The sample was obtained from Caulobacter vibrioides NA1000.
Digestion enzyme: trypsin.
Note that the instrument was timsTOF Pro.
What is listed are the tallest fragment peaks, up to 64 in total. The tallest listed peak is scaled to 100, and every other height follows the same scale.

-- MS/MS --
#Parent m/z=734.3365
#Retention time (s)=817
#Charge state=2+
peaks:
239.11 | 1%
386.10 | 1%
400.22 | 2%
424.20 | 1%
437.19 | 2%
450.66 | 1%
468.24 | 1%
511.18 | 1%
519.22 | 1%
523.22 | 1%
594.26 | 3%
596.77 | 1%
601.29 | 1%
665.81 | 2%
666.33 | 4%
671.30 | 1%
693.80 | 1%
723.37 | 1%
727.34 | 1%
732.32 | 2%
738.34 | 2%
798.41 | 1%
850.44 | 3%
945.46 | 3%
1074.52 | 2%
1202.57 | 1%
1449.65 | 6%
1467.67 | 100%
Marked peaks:
ion	m/z
y6	666.33
y9	945.46
y12^2+	601.29
y13^2+	665.81
b6	594.26
a2	239.11
parent	1467.67
Proposed sequence: HEQGAAHAAEGYAR
Chance of being right: 90%
Mods: none | Elemental formula: C61H90N22O21 | Calculated monoisotopic mass: 1466.6651 Da | Intensity explained: 77% | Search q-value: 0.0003 | Protein match: Acetolactate synthase (CCNA_02185, A0A0H3CA17) | Residues the ladder does not order: Q3-A5, H7-A8, A9-R14